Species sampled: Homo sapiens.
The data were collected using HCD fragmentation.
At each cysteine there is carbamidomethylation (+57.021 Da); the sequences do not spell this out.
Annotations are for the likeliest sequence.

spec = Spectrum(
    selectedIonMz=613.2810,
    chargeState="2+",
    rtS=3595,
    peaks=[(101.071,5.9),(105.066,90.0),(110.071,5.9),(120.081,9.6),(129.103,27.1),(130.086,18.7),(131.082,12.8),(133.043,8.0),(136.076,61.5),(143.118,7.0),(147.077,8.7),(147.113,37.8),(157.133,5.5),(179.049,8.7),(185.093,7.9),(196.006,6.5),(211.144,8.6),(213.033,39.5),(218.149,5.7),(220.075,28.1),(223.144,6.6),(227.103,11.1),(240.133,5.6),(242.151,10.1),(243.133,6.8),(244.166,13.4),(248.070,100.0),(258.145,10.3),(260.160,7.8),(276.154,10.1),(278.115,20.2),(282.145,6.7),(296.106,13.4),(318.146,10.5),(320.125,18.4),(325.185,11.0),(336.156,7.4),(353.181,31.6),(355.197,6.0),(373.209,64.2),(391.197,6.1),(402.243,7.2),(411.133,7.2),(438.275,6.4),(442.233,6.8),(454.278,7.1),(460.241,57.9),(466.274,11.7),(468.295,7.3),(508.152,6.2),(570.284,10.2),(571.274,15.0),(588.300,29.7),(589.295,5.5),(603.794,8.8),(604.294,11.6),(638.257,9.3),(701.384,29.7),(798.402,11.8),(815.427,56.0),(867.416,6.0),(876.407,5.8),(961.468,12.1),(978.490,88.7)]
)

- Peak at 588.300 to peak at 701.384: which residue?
  The spacing comes out at 113.084. That corresponds to leucine or isoleucine (L/I), residue mass 113.084.

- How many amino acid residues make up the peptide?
  Peptide length = 10 residues.

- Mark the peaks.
  147.113 y1, 276.154 y2, 373.209 y3, 460.241 y4, 588.300 y5, 701.384 y6, 815.427 y7, 978.490 y8, 248.070 b2, 411.133 b3, 638.257 b5, 129.103 y1-H2O, 130.086 y1-NH3, 258.145 y2-H2O, 355.197 y3-H2O, 442.233 y4-H2O, 570.284 y5-H2O, 571.274 y5-NH3, 798.402 y7-NH3, 961.468 y8-NH3, 508.152 b4-NH3, 220.075 a2, 185.093 int. SP, 227.103 int. PE, 242.151 int. LQ, 278.115 int. YN, 391.197 int. YNL, 101.071 immonium Q, 133.043 immonium C(cam), 136.076 immonium Y

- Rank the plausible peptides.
  SCYNLQSPEK
Confidence: confident

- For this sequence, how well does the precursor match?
  That is an error of +2.4 ppm, since the calculated m/z is 613.2795.

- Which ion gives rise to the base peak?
  m/z 248.070 = b2; the first 2 residues (SC), charge 1+.

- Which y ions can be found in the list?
  y1, y2, y3, y4, y5, y6, y7 and y8.